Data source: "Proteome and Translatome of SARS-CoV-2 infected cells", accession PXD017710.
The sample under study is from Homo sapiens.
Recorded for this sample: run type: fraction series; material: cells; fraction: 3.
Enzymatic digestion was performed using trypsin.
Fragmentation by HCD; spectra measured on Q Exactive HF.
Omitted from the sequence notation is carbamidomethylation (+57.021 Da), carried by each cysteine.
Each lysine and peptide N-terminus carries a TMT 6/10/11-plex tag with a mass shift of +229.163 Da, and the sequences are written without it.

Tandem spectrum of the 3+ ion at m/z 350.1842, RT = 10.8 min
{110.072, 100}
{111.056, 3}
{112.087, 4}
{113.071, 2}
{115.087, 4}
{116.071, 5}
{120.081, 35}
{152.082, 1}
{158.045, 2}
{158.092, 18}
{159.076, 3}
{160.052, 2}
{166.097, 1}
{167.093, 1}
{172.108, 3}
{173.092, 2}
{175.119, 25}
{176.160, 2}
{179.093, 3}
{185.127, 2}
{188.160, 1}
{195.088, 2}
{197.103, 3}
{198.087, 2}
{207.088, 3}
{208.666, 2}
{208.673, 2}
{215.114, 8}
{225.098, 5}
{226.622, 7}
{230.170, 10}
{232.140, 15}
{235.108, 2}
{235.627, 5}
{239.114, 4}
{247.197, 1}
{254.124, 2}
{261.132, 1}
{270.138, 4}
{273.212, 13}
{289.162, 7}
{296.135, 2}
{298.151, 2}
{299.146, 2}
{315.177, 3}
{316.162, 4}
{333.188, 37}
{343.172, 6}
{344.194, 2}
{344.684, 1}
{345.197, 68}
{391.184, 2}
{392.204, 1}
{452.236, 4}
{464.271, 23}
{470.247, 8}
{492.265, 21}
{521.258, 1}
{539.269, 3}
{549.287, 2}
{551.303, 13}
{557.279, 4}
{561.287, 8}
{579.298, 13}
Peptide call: DFSHTGR, probability 0.99
Chemical formula: C42[13C]4H70N13[15N]O14 | Monoisotopic mass: 1047.5300 Da | Share of listed intensity explained: 84% | Backbone bonds with an ion: 6 of 6 | From protein: DNA replication licensing factor MCM4 (MCM4, P33991) | Residues: 491-497 | Protein's organism: Homo sapiens | Observed mass: 1047.531 Da
Assignments:
110.07,immonium H
112.09,immonium R-NH3
120.08,immonium F
158.09,y1-NH3
159.08,int(TG)
175.12,y1
197.10,int(SH-CO)
207.09,int(SH-H2O)
215.11,y2-NH3
225.10,int(SH)
226.62,y4-H2O(2+)
230.17,cleaved tag
232.14,y2
235.11,int(FS)
235.63,y4(2+)
239.11,int(HT)
270.14,y5-H2O(2+)
296.14,int(HTG)
315.18,y3-H2O
316.16,y3-NH3
333.19,y3
345.20,b1
452.24,y4-H2O
464.27,a2
470.25,y4
492.27,b2
539.27,y5-H2O
551.30,a3
557.28,y5
561.29,b3-H2O
579.30,b3